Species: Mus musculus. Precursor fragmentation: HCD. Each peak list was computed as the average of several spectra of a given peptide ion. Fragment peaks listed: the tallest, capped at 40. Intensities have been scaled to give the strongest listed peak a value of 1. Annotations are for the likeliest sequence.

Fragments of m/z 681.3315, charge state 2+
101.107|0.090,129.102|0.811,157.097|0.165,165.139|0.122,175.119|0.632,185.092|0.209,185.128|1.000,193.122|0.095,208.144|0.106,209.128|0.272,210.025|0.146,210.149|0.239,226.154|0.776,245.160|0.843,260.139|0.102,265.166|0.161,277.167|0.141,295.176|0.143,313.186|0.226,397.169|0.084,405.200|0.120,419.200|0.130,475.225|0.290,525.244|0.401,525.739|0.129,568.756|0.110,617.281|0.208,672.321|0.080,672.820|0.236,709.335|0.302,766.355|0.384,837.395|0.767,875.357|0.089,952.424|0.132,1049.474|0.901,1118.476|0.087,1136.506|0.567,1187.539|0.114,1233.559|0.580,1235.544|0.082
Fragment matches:
ion	m/z
a1	101.107
int. PS-CO	157.097
y1	175.119
int. PS	185.092
b2-H2O	208.144
b2-NH3	209.128
b2	226.154
b3-H2O	295.176
b3	313.186
int. PSPD	397.169
y8^2	419.200
y4	475.225
y10^2	525.244
y10^2 isotope	525.739
y11^2	568.756
y12^2	617.281
prec-H2O^2	672.321
prec-NH3^2	672.820
y6	709.335
y7	766.355
y8	837.395
y9	952.424
y10	1049.474
y11	1136.506
b12	1187.539
y12	1233.559
Candidates, best first:
#1 KPSPDAGPHGQDR: 0.99
PTMs: none | Formula: C56H88N20O20 | Taxon: Mus musculus